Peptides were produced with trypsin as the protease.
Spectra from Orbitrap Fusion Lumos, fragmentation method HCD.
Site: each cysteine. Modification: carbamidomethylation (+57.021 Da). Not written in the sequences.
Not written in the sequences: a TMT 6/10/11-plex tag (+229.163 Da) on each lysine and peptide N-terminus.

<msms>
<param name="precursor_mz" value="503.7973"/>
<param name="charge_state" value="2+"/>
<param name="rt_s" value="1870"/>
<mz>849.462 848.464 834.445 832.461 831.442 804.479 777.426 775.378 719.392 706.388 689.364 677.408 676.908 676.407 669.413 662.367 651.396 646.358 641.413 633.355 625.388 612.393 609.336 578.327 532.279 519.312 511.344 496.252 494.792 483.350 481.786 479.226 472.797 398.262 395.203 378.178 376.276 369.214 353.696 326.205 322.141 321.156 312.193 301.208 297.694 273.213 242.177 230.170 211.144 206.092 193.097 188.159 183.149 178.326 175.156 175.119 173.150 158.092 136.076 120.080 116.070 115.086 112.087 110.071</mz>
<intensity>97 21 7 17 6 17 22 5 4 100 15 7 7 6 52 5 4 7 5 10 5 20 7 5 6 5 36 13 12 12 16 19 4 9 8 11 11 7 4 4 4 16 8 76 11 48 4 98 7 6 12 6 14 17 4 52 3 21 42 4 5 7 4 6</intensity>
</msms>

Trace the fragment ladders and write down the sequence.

The neutral mass calculated from the precursor m/z 503.7973 and charge 2+ is 1005.580 Da.

y series | from C-terminus | start H2O + H+ (19.018):
y1 175.119: +156.101 = R
y3 395.203: +220.084 = perhaps G + Y (order unknown)
y4 496.252: +101.049 = T
y5 609.336: +113.084 = L/I
y6 706.388: +97.052 = P
MH+ - last y ion: 300.20 = A with the terminal +229.16

Take a proton (1.007) as the start and read the b series from the N-terminus:
b1 301.208: +300.201 = A with the terminal +229.16
b2 398.262: +97.054 = P
b3 511.344: +113.082 = L/I
b4 612.393: +101.049 = T
b5 669.413: +57.020 = G
The last b ion falls 319.16 short of MH+ minus water, which corresponds to perhaps R + Y (order unknown)

The complement of y 175.119 lies 163.06 from b 669.413: Y

The peptide matched here is APITGYR; its mass is calculated as 1005.581 Da. The masses do not tell L from I, so that choice is not read from the ladders.

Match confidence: confident, 99%
Annotation: y6 (706.388); whole tag (230.170); b1 (301.208); b5 (669.413); y1 (175.119); a1 (273.213); imm Y (136.076); b3 (511.344); y1-17 (158.092); b4 (612.393); y4-17 (479.226); y2-17 (321.156); y6-17 (689.364); internal PI-28 (183.149); y4 (496.252); p-18^2+ (494.792); a3 (483.350); y3-17 (378.178); b2 (398.262); internal PIT (312.193); y3 (395.203); y5 (609.336); internal PITG (369.214); internal PI (211.144); internal PITGY (532.279); internal TGY (322.141); imm R-17 (112.087); y6^2+ (353.696)